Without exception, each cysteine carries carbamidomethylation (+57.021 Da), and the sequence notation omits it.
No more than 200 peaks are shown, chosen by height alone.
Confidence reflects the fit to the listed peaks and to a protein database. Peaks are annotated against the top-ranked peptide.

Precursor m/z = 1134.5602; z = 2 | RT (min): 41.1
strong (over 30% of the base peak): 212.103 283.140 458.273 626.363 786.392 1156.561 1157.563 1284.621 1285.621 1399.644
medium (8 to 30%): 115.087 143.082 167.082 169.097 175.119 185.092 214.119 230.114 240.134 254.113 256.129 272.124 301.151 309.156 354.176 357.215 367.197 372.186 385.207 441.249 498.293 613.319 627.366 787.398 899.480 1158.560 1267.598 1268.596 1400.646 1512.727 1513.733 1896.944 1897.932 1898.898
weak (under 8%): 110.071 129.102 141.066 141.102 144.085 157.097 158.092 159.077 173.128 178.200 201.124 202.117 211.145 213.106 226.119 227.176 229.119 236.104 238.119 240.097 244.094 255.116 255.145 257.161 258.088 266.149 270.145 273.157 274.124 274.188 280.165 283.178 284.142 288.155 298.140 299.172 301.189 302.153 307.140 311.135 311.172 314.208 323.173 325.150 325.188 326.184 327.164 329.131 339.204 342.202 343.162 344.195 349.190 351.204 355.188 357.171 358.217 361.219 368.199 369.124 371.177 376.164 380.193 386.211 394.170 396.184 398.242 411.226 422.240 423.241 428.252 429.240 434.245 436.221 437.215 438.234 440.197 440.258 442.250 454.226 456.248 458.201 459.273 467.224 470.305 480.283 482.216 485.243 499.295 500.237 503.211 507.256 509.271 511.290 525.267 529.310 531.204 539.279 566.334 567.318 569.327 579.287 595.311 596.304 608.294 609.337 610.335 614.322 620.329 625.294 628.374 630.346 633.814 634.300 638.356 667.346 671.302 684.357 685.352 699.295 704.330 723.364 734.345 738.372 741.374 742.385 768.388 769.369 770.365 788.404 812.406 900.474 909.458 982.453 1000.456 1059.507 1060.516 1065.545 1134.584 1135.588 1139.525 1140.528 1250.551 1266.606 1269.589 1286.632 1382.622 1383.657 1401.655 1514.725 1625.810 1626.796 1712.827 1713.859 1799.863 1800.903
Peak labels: 175.119 y1, 274.188 y2, 361.219 y3, 458.273 y4, 529.310 y5, 626.363 y6, 786.392 y7, 899.480 y8, 1059.507 y9, 1156.561 y10, 1284.621 y11, 1399.644 y12, 1512.727 y13, 1625.810 y14, 1799.863 y16, 1896.944 y17, 143.082 b2, 214.119 b3, 301.151 b4, 372.186 b5, 158.092 y1-17, 257.161 y2-17, 344.195 y3-17, 440.258 y4-18, 441.249 y4-17, 609.337 y6-17, 768.388 y7-18, 769.369 y7-17, 1139.525 y10-17, 1266.606 y11-18, 1267.598 y11-17, 633.814 y11-18^2+, 634.300 y11-17^2+, 1382.622 y12-17, 283.140 b4-18, 354.176 b5-18, 625.294 b8-18, 738.372 b9-18, 115.087 a2, 273.157 a4, 141.066 int(AS-18), 141.102 int(AP-28), 157.097 int(PS-28), 159.077 int(AS), 167.082 int(PS-18), 169.097 int(AP), 173.128 int(SL-28), 185.092 int(PS), 201.124 int(SL), 212.103 int(AAS-18), 226.119 int(QP), 227.176 int(LL), 229.119 int(LD), 230.114 int(AAS), 238.119 int(SAP-18), 244.094 int(DQ), 254.113 int(PSS-18), 256.129 int(SAP), 266.149 int(PAP), 270.145 int(SSL-18), 272.124 int(PSS), 274.124 int(CL), 288.155 int(SSL), 314.208 int(SLL), 327.164 int(ASAP), 342.202 int(LLD), 343.162 int(SAPS), 371.177 int(PCL), 385.207 int(PSSL), 498.293 int(PSSLL), 531.204 int(PCLC), 613.319 int(PSSLLD), 699.295 int(PCLCPA), 144.085 b2 iso1, 213.106 int(AAS-18) iso1, 255.116 int(PSS-18) iso1, 284.142 b4-18 iso1, 302.153 b4 iso1, 386.211 int(PSSL) iso1, 442.250 y4-17 iso1, 459.273 y4 iso1, 499.295 int(PSSLL) iso1, 610.335 y6-17 iso1, 614.322 int(PSSLLD) iso1, 627.366 y6 iso1, 628.374 y6 iso2, 770.365 y7-17 iso1, 787.398 y7 iso1, 788.404 y7 iso2, 1060.516 y9 iso1, 1140.528 y10-17 iso1, 1157.563 y10 iso1, 1158.560 y10 iso2, 1268.596 y11-17 iso1, 1269.589 y11-17 iso2, 1285.621 y11 iso1, 1286.632 y11 iso2, 1400.646 y12 iso1, 1401.655 y12 iso2, 1513.733 y13 iso1, 1514.725 y13 iso2, 1897.932 y17 iso1
Peptide matches:
* AAASAPSSLLDQPCLCPAPSVR - 0.99
Chemical formula: C95H158N28O32S2
Precursor error: +0.9 ppm
Cleavages seen: 19 of 21
Measured neutral mass: 2267.106 Da

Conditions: Recorded for this sample: run type: standard. Precursor fragmentation: HCD. Origin: chemical peptide synthesis.